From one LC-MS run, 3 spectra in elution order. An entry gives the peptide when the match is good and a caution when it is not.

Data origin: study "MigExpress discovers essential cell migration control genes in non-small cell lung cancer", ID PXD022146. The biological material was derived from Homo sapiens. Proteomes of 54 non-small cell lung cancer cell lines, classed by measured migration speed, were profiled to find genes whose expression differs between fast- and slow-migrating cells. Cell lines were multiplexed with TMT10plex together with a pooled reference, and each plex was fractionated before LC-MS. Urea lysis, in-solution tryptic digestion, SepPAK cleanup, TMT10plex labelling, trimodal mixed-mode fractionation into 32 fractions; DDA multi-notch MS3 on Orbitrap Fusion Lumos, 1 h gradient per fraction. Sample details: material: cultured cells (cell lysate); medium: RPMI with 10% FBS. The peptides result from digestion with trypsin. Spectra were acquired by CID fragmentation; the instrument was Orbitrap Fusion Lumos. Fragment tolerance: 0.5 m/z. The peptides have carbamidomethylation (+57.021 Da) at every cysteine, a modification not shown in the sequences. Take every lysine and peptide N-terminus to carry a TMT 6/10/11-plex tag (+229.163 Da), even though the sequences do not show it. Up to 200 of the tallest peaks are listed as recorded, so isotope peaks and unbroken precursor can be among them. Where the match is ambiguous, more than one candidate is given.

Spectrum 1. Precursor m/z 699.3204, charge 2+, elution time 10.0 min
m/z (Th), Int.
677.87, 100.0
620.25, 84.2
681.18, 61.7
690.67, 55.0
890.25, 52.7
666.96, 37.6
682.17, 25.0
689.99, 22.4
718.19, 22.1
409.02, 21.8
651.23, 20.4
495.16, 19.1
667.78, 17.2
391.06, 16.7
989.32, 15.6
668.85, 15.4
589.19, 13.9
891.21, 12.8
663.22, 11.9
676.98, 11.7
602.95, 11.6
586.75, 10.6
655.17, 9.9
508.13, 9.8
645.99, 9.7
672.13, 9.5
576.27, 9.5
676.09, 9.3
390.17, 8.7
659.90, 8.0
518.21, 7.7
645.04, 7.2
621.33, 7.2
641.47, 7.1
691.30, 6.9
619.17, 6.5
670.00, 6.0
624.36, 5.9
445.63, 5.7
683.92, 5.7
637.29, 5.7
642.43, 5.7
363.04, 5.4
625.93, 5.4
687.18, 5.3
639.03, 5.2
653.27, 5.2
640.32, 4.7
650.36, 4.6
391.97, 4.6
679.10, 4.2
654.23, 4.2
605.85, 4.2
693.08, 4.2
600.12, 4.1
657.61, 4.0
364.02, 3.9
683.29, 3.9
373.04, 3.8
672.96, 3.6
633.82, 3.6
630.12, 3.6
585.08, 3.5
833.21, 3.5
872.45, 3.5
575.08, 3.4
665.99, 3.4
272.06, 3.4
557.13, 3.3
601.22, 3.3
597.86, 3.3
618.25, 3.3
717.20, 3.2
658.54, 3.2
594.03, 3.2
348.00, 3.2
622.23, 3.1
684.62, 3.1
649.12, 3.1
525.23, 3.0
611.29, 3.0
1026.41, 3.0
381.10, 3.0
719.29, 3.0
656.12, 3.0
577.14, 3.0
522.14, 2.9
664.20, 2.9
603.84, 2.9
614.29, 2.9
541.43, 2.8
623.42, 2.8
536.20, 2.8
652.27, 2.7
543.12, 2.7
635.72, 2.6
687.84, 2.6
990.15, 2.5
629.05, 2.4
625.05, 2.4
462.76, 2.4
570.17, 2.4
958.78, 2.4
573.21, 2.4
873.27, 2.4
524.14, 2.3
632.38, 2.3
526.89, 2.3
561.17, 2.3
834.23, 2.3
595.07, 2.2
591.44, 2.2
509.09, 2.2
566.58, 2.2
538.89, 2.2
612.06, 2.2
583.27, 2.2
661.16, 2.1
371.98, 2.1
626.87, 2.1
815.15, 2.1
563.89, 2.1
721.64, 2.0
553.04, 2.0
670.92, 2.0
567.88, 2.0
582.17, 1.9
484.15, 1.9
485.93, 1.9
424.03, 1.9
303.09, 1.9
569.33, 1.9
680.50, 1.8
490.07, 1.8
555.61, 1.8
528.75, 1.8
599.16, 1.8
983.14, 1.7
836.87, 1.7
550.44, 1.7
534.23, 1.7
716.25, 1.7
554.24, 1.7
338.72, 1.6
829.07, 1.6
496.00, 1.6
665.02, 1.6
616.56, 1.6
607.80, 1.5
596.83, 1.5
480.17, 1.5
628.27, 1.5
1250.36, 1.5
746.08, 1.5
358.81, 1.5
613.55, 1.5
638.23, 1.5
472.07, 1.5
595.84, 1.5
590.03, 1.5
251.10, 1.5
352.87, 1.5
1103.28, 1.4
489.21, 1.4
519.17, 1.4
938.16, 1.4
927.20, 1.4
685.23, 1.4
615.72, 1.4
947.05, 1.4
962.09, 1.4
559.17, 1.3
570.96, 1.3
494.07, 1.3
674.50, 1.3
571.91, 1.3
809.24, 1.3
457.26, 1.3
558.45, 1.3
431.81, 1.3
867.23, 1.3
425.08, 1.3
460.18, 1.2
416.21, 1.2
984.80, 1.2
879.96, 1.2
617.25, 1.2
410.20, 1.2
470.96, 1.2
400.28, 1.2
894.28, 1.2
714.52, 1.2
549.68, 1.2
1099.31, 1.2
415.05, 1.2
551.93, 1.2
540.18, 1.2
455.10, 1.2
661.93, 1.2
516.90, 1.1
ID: no reliable match

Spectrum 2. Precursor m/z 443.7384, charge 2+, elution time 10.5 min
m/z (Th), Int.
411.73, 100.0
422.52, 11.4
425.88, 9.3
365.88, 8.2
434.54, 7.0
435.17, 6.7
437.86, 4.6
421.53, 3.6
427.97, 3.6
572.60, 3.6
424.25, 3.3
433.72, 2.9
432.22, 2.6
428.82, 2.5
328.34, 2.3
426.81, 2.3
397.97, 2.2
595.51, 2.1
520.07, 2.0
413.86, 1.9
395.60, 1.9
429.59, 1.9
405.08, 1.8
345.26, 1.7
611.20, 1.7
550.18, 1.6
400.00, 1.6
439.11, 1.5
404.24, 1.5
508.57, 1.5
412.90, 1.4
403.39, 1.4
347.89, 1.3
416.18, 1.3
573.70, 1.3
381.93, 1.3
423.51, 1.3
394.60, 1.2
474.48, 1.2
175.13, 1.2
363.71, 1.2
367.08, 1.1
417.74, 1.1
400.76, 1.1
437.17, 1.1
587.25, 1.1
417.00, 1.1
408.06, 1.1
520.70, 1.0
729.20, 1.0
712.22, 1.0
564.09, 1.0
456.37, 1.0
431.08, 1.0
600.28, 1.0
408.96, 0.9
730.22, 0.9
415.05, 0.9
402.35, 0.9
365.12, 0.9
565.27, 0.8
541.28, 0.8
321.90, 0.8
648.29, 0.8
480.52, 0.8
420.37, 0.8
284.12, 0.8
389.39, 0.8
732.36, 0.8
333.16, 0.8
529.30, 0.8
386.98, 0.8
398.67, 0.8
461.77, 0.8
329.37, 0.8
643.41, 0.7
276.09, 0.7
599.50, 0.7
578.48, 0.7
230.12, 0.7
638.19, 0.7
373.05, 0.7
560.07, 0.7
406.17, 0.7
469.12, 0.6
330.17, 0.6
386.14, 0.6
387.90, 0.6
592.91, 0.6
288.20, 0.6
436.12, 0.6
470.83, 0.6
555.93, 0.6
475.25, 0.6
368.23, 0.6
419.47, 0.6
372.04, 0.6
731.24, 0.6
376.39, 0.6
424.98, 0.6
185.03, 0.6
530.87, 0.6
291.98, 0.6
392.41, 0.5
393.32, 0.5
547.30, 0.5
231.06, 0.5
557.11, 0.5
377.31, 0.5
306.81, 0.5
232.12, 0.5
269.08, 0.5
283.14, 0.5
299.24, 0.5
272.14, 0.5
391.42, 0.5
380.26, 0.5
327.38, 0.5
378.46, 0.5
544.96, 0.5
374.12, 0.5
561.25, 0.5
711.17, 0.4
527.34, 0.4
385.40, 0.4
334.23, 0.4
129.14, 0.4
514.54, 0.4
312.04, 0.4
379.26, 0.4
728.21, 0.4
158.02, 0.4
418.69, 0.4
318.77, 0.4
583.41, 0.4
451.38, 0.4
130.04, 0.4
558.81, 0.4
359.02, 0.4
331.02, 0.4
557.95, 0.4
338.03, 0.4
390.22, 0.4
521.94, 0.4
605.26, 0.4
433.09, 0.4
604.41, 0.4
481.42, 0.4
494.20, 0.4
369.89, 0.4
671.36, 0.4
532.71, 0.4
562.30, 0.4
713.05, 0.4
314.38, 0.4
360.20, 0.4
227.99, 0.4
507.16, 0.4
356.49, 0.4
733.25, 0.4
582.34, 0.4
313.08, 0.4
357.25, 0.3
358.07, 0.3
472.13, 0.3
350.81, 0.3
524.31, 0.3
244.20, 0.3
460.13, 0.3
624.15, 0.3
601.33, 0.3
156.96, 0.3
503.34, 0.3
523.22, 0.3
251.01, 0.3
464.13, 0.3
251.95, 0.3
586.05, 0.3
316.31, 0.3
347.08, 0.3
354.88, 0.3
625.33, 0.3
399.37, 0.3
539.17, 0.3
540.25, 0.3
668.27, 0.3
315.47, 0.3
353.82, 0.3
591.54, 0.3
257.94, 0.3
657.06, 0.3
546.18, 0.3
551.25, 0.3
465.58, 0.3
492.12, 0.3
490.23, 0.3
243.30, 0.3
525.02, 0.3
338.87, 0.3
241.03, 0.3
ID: unknown

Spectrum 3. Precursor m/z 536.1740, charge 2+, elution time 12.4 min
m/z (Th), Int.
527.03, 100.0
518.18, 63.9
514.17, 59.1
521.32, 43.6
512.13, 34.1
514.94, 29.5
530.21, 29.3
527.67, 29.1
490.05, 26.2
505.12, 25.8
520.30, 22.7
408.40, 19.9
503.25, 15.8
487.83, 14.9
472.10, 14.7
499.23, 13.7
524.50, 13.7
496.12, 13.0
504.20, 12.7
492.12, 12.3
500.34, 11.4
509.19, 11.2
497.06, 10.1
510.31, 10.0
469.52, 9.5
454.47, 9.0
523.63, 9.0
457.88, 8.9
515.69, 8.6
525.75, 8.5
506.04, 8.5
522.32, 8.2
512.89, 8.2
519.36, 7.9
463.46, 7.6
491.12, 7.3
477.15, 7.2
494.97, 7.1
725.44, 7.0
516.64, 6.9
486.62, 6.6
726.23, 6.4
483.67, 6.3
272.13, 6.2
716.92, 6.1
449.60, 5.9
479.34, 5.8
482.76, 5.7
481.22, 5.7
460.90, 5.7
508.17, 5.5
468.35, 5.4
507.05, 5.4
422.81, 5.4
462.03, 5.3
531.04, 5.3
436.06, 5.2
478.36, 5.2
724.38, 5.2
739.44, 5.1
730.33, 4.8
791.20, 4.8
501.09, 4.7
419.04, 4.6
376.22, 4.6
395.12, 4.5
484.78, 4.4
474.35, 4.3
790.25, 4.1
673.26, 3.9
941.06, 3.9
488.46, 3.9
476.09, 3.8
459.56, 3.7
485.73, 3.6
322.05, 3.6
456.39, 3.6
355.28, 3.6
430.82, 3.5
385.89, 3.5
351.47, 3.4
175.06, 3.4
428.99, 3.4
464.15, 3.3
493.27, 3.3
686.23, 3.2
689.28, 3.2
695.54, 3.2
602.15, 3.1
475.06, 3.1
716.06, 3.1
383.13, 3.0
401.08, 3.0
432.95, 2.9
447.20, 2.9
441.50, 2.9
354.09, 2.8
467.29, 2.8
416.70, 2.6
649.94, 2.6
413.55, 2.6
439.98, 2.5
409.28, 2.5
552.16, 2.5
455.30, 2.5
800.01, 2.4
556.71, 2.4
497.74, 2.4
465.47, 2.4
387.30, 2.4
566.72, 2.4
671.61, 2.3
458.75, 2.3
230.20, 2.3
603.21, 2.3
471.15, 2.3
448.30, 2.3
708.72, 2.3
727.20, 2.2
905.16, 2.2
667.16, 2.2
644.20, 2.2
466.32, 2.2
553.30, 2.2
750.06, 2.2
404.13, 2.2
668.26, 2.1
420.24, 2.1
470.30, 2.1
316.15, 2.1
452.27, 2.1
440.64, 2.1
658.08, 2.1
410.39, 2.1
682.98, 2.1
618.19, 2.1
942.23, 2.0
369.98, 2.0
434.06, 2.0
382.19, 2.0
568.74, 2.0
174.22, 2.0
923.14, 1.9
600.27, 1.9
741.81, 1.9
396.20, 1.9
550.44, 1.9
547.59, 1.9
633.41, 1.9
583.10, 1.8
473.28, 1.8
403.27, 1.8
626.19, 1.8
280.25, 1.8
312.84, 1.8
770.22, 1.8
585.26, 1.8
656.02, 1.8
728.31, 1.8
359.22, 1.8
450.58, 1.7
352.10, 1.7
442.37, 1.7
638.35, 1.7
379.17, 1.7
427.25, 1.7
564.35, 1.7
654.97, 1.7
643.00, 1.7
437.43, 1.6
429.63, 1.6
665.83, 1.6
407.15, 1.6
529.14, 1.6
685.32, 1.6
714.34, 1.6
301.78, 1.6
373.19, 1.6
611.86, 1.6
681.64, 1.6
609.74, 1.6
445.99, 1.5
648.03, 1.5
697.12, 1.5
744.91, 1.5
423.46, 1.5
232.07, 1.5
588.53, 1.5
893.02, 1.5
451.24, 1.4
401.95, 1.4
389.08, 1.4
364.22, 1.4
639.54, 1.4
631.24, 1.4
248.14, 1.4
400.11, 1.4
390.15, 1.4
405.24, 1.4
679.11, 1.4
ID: unknown